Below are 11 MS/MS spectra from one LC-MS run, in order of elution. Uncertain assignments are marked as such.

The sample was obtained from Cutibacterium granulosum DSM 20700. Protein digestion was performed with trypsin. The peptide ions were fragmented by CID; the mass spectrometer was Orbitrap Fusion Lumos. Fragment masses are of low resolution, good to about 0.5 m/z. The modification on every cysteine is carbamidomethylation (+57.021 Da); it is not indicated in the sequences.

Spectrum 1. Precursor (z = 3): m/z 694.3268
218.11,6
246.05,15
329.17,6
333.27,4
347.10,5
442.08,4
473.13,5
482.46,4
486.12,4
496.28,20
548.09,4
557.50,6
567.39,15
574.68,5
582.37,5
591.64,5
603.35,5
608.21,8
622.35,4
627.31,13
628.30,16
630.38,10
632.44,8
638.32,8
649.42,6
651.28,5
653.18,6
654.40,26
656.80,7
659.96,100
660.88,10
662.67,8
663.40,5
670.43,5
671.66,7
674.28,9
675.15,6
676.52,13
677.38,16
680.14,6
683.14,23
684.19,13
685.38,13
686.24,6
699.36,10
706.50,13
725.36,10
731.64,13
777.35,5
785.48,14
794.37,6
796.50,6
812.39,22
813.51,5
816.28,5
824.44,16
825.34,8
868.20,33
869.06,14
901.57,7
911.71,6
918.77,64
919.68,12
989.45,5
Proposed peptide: NMTSGEGGMITTSDPEVARK
How sure: 90%
Modified residues: none
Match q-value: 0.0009
Peak assignments: 218.11 (a2); 246.05 (b2); 329.17 (b3-H2O); 347.10 (b3); 674.28 (y12²⁺); 677.38 (b7); 699.36 (y6); 731.64 (y14²⁺); 824.44 (y16²⁺); 868.20 (y17²⁺); 901.57 (y8); 918.77 (y18²⁺)

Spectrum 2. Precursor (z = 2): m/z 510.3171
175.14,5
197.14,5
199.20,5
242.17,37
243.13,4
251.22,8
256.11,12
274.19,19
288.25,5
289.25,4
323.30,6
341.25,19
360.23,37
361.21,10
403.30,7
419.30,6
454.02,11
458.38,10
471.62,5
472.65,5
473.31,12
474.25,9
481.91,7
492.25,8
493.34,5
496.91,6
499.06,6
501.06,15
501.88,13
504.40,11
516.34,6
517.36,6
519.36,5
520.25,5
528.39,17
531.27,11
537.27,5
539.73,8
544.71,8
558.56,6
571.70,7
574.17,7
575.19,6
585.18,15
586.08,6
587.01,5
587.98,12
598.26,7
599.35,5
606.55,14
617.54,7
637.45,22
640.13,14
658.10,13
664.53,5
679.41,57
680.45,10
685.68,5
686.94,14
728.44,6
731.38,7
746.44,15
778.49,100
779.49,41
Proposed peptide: LKVYLEVR
How sure: 99%
Modified residues: none
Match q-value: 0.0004
Peak assignments: 175.14 (y1); 242.17 (b2); 256.11 (y2-H2O); 274.19 (y2); 323.30 (b3-H2O); 341.25 (b3); 403.30 (y3); 454.02 (y7²⁺); 504.40 (b4); 516.34 (y4); 617.54 (b5); 679.41 (y5); 680.45 (y5 M+1); 728.44 (b6-H2O); 746.44 (b6); 778.49 (y6); 779.49 (y6 M+1)

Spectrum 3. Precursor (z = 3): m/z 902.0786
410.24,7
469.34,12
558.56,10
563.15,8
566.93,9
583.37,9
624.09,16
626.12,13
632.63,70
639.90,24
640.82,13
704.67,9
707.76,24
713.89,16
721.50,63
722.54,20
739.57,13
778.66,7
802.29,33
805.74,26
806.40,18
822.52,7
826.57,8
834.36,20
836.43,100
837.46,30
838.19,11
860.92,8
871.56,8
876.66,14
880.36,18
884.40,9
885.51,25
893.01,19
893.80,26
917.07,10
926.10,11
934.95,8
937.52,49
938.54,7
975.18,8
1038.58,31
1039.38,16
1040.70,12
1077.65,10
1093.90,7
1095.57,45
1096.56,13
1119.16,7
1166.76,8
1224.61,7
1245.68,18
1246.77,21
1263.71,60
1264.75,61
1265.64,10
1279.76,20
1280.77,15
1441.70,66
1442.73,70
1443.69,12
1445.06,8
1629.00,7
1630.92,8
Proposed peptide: AFGCHLHYEYYPAGTTPGDVYSAK
How sure: 99%
Modified residues: only the fixed ones
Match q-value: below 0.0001
Protein's organism: Cutibacterium granulosum
Peak assignments: 469.34 (y9²⁺); 558.56 (b9²⁺); 632.63 (y13²⁺); 639.90 (b10²⁺); 713.89 (y14²⁺); 721.50 (b11²⁺); 805.74 (b13²⁺); 836.43 (y8); 837.46 (y8 M+1); 884.40 (b15²⁺); 926.10 (b16-H2O²⁺); 934.95 (b16²⁺); 937.52 (y9); 938.54 (y9 M+1); 1038.58 (y10); 1077.65 (y11-H2O); 1095.57 (y11); 1096.56 (y11 M+1); 1119.16 (b20²⁺); 1166.76 (y12); 1245.68 (y13-H2O); 1263.71 (y13); 1279.76 (b23²⁺); 1441.70 (b11); 1442.73 (b11 M+1)

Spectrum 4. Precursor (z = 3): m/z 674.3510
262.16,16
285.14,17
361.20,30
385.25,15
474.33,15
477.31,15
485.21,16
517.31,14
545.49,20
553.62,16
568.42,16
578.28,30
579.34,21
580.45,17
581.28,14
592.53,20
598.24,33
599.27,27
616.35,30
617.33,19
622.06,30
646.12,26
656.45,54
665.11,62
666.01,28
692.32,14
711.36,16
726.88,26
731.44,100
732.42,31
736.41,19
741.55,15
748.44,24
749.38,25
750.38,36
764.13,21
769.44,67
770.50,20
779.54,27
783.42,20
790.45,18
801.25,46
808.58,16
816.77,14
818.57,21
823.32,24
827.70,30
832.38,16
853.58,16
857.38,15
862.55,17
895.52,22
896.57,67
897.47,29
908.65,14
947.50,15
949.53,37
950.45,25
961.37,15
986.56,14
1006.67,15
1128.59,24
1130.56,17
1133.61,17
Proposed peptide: VFQAAYVGAVVM[Oxidation]PGGASQPR
How sure: 80%
Peak assignments: 385.25 (y8²⁺); 517.31 (b5); 553.62 (b11²⁺); 622.06 (y13²⁺); 769.44 (y8); 770.50 (y8 M+1); 779.54 (b7 or y16-H2O²⁺); 961.37 (y19²⁺); 1006.67 (b10)

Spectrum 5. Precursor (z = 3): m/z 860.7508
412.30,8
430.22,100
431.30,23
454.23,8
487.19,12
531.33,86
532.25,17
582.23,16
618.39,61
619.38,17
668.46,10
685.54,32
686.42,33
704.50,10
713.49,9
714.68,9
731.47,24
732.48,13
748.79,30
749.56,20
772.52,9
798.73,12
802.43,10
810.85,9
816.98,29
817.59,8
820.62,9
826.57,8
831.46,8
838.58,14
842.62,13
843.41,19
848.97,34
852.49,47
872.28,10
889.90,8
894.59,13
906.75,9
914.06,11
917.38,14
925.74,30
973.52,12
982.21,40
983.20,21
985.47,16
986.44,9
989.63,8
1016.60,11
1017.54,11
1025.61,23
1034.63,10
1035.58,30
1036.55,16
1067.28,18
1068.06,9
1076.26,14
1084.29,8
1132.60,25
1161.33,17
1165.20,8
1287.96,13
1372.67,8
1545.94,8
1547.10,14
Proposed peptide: VTDPCGGGQIFSTTGTAQAISTPTGR
How sure: 90%
Modified residues: only the fixed ones
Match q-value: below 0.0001
Protein's organism: Cutibacterium granulosum
Peak assignments: 412.30 (y4-H2O); 430.22 (y4); 431.30 (y4 M+1); 531.33 (y5); 532.25 (y5 M+1); 618.39 (y6); 619.38 (y6 M+1); 713.49 (y7-H2O); 731.47 (y7); 732.48 (y7 M+1); 798.73 (y16²⁺); 802.43 (y8); 816.98 (b17-H2O²⁺); 872.28 (b9); 889.90 (b18²⁺); 925.74 (b19²⁺); 982.21 (b20²⁺); 985.47 (b10); 986.44 (b10 M+1); 1016.60 (b21-H2O²⁺); 1025.61 (b21²⁺); 1067.28 (b22-H2O²⁺); 1132.60 (b11)

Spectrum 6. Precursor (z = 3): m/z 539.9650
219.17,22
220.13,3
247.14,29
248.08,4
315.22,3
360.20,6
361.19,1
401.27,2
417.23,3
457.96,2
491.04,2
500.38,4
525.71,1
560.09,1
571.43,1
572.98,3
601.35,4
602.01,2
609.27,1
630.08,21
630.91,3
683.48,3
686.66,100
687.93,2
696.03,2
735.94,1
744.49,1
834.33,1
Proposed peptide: FVIGGPMGDIGLTGRK
How sure: 99%
Modified residues: none
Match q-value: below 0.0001
Protein's organism: Cutibacterium granulosum
Peak assignments: 219.17 (a2); 247.14 (b2); 417.23 (b4); 457.96 (y14³⁺); 572.98 (y11²⁺); 601.35 (y12²⁺); 630.08 (y13²⁺ or b13²⁺); 686.66 (y14²⁺); 744.49 (y7)

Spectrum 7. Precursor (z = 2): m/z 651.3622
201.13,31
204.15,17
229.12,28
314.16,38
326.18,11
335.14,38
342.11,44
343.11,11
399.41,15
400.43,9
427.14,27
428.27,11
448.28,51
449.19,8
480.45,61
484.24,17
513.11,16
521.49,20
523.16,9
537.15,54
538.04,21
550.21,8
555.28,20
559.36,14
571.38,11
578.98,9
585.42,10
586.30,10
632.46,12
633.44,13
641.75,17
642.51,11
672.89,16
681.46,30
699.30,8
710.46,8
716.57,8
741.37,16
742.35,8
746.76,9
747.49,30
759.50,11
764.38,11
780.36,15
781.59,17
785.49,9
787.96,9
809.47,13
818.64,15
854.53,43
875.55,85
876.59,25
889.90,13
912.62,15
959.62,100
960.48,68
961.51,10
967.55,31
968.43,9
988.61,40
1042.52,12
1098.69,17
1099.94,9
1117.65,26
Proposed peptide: ALEIGADALLMGK
How sure: 99%
Modified residues: none
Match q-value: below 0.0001
Protein's organism: Cutibacterium granulosum
Peak assignments: 204.15 (y2); 314.16 (b3); 335.14 (y3); 427.14 (b4); 448.28 (y4); 449.19 (y4 M+1); 484.24 (b5); 555.28 (b6); 559.36 (y11²⁺); 632.46 (y6); 741.37 (b8); 742.35 (b8 M+1); 747.49 (y7); 854.53 (b9); 875.55 (y9); 876.59 (y9 M+1); 967.55 (b10); 968.43 (b10 M+1); 988.61 (y10); 1098.69 (b11); 1117.65 (y11)

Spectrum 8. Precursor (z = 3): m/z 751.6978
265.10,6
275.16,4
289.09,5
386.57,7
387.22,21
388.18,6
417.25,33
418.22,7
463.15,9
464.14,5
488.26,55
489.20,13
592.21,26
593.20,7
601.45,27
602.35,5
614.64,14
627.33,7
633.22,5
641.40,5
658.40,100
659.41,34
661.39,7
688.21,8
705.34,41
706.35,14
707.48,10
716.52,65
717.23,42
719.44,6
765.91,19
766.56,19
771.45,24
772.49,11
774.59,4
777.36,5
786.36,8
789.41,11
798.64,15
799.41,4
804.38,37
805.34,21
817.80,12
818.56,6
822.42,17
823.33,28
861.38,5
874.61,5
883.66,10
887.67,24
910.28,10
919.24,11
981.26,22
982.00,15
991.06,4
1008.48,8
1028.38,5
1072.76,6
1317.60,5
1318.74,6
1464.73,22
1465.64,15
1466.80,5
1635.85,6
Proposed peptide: EYGMELVGFHDGFLGLAQNR
How sure: 99%
Modified residues: none
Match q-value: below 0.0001
Protein's organism: Cutibacterium granulosum
Peak assignments: 265.10 (a2); 275.16 (b2-H2O); 289.09 (y2); 417.25 (y3); 418.22 (y3 M+1); 463.15 (b4-H2O); 488.26 (y4); 489.20 (y4 M+1); 592.21 (b5-H2O); 593.20 (b5-H2O M+1); 601.45 (y5); 602.35 (y5 M+1); 614.64 (y11²⁺); 641.40 (y6-NH3); 658.40 (y6); 659.41 (y6 M+1); 705.34 (b6-H2O); 706.35 (b6-H2O M+1); 716.52 (y13²⁺); 765.91 (y14²⁺); 771.45 (y7); 772.49 (y7 M+1); 789.41 (b14-H2O²⁺); 798.64 (b14²⁺); 804.38 (b7-H2O); 805.34 (b7-H2O M+1); 822.42 (b7 or y15²⁺); 861.38 (b8-H2O); 874.61 (b16-H2O²⁺); 883.66 (b16²⁺); 919.24 (b17²⁺); 981.26 (y18²⁺); 1008.48 (b9-H2O); 1317.60 (b12-H2O); 1318.74 (b12-H2O M+1); 1464.73 (b13-H2O); 1465.64 (b13-H2O M+1)

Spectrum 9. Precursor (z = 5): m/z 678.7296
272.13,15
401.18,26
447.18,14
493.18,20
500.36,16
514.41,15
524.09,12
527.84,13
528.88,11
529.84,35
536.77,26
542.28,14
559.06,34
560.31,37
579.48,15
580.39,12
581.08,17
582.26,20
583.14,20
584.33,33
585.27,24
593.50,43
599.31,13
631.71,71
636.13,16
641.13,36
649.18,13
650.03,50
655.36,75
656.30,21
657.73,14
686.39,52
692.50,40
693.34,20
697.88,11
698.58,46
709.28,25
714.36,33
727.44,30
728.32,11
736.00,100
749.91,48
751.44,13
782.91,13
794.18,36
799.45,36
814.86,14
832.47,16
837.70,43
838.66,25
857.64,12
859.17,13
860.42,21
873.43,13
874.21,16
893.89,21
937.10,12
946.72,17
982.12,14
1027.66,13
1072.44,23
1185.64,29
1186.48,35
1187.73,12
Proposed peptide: IMAHACGDESLIEAFASGLDFHTVTASHVFR
How sure: 90%
Modified residues: only the fixed ones
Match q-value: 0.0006
Protein's organism: Cutibacterium granulosum
Peak assignments: 493.18 (b9²⁺); 524.09 (b5); 536.77 (b10²⁺); 559.06 (y15³⁺); 593.50 (b11²⁺); 631.71 (y17³⁺); 650.03 (b12²⁺); 655.36 (y18³⁺); 714.36 (b13²⁺); 736.00 (y20³⁺); 749.91 (b14²⁺); 794.18 (y14²⁺); 837.70 (y15²⁺); 859.17 (b16²⁺); 873.43 (y16²⁺); 946.72 (y17²⁺); 982.12 (y18²⁺); 1072.44 (b10); 1185.64 (b11)

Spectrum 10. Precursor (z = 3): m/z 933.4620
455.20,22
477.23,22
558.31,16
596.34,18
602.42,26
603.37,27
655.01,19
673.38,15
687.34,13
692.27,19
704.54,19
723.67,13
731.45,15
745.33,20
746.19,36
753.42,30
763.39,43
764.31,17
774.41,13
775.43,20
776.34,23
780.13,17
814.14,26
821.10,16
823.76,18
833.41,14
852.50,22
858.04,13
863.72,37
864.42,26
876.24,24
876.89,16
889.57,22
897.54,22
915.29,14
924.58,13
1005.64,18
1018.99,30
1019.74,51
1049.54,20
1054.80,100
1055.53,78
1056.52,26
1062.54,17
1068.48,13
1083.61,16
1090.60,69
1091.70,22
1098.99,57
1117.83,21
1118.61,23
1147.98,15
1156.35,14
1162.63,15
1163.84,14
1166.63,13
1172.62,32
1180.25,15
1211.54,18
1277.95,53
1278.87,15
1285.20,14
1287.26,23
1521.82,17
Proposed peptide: EVYTAANEDTARAALDAFEASELGRK
How sure: 90%
Modified residues: none
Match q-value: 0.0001
Peak assignments: 602.42 (y5); 746.19 (y21³⁺); 889.57 (y8); 1019.74 (b19²⁺); 1055.53 (b20²⁺); 1098.99 (b21²⁺)

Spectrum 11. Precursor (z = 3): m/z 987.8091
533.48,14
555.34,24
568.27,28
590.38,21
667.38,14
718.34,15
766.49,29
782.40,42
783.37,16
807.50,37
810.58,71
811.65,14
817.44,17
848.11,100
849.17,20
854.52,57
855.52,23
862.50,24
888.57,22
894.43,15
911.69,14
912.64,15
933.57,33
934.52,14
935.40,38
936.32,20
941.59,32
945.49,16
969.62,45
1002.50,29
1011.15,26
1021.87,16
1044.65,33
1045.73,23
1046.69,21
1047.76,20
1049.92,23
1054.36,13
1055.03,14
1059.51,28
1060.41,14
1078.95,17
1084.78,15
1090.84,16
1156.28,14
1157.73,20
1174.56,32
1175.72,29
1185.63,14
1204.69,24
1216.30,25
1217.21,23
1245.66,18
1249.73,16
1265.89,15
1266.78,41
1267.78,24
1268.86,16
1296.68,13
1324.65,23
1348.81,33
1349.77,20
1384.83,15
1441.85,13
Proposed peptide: LGVDAVWLSPFYPSALADGGYDVDDYR
How sure: 99%
Modified residues: none
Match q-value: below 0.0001
Peak assignments: 555.34 (b6); 568.27 (y4); 667.38 (y5); 782.40 (y6); 783.37 (y6 M+1); 807.50 (y15²⁺); 854.52 (b8); 855.52 (b8 M+1); 941.59 (b9); 945.49 (y7); 1002.50 (y8); 1011.15 (y18²⁺); 1059.51 (y9); 1060.41 (y9 M+1); 1090.84 (b21²⁺); 1157.73 (a11); 1174.56 (y10); 1175.72 (y10 M+1); 1185.63 (b11); 1245.66 (y11); 1348.81 (b12); 1349.77 (b12 M+1)